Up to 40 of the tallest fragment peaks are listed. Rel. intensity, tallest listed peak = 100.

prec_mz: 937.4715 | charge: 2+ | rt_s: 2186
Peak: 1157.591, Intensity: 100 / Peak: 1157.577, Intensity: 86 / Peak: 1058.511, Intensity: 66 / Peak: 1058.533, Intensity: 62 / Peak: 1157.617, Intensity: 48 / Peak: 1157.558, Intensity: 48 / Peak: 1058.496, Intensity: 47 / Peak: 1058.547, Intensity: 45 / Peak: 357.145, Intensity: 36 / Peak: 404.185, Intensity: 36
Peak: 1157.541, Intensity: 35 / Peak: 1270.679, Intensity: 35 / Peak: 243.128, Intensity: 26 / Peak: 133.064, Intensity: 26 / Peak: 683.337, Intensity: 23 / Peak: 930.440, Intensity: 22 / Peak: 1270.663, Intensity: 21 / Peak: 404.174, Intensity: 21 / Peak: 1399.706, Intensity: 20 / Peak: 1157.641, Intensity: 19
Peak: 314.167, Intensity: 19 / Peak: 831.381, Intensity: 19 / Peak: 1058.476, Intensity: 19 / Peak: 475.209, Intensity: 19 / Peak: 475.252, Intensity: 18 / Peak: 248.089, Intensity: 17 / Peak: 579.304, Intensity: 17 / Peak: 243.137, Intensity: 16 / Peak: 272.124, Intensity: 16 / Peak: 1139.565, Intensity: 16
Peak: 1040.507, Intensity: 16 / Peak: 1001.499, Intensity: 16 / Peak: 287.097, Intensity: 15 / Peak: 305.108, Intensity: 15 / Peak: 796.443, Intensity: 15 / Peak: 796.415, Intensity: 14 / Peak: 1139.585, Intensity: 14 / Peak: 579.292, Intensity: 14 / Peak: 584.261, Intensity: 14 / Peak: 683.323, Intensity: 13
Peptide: LPYTPGSDVAGVIEAVGDN (confidence 99%)
PTMs: none | Monoisotopic mass: 1872.9105 Da | Precursor mass error: +9.6 ppm | Backbone bonds with an ion: 11 of 18 | From protein: Quinone oxidoreductase (CRYZ, Q08257) | Location: 65-83 | Species: Homo sapiens | Measured neutral mass: 1872.928 Da
Fragment matches: 248.09: y2+ | 272.12: internal VGD | 287.10: y3-H2O+ | 305.11: y3+ | 314.17: internal IEA | 404.17: y4+ | 475.21: y5+ | 475.25: b4+ | 831.38: b8+ | 930.44: b9+ | 1001.50: b10+ | 1040.51: b11-H2O+ | 1058.51: b11+ | 1139.57: b12-H2O+ | 1157.58: b12+ | 1270.66: b13+ | 1399.71: b14+

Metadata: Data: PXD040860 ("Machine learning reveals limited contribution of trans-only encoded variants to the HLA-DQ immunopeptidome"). Source organism: Homo sapiens. Sample conditions: run type: fraction series; strain: IHW09090; material: HLA-homozygous B lymphoblastoid cells; medium: RPMI with 15% fetal bovine serum and sodium pyruvate; extract: HLA-DQ-bound peptides (SPVL3 antibody affinity eluate); fraction: RP-HPLC fraction 24. Note that the peptides were measured with no protease digestion. Acquisition was done on TripleTOF 5600.